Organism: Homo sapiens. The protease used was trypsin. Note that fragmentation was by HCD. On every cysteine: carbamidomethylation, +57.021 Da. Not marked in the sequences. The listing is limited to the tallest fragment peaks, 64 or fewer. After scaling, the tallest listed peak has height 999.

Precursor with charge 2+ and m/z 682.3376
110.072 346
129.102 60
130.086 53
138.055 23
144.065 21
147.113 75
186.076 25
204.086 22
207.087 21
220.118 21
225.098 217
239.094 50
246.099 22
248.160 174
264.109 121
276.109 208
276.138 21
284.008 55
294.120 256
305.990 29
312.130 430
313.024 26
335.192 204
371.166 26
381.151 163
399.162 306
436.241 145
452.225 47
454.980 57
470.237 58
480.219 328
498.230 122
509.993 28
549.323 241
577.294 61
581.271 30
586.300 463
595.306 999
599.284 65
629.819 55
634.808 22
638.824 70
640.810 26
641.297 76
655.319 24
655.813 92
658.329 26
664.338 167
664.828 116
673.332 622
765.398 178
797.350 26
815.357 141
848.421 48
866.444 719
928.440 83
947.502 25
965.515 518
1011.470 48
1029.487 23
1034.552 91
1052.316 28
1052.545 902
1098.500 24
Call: SSHSVTTDLTSTK
Estimated confidence: 0.99
Other possibilities: none close
PTMs: none
Elemental formula: C55H94N16O24
Monoisotopic mass: 1362.6627 Da
Error: -1.5 ppm
Intensity explained: 84%
Protein match: Podocalyxin (PODXL, O00592)
Residues: 162-174
Measured neutral mass: 1362.661 Da
Ion assignments:
595.306 y11++
1052.545 y10+
866.444 y8+
673.332 parent-H2O++
965.515 y9+
586.300 y11-H2O++
312.130 b3+
110.072 immonium H
480.219 b5-H2O+
399.162 b4+
294.120 b3-H2O+
549.323 y5+
225.098 internal-SH
335.192 y3+
765.398 y7+
248.160 y2+
381.151 b4-H2O+
436.241 y4+
815.357 b8+
498.230 b5+
928.440 b9+
147.113 y1+
638.824 y12++
599.284 b6+
129.102 y1-H2O+
470.237 a5+
629.819 y12-H2O++
130.086 y1-NH3+
1011.470 b10-H2O+
581.271 b6-H2O+
371.166 a4+
797.350 b8-H2O+
947.502 y9-H2O+
1098.500 b11-H2O+
1029.487 b10+
207.087 internal-SH-H2O